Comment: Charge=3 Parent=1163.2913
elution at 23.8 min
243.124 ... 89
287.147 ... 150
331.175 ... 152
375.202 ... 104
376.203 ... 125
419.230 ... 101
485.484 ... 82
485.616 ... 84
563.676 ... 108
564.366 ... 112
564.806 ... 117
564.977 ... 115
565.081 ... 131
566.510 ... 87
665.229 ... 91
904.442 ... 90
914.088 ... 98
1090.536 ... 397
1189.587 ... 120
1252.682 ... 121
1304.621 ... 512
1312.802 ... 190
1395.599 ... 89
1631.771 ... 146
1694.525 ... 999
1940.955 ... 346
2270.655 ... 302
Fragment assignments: 904.442 y8, 1090.536 y10, 1189.587 y11, 1304.621 y12, 1631.771 y15, 1940.955 y18, 1252.682 b12
Proposed sequence: LAEALQNITLNAPVVPVINNVDVSVETDAEAIR
Reliability: 0.60
Next best: none
Measured neutral mass: 3486.852 Da

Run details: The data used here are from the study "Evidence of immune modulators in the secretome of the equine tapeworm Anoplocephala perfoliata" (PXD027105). Culture supernatant (DMEM, 39 °C, 5 h) centrifuged, filtered, concentrated, SEC-purified into EVs and EV-depleted ESP; EV surface shaved with trypsin (gel-free); EVs/ESP run on 1D SDS-PAGE, gel slices in-gel digested; nanoLC-MS/MS on Q Exactive HF. Recorded for this sample: organism: Anoplocephala perfoliata; material: excretory-secretory products (culture supernatant of adult worms); medium: supplemented DMEM; time: 5 h in vitro maintenance. The protein sample was treated with trypsin for digestion. Recorded on Q Exactive HF.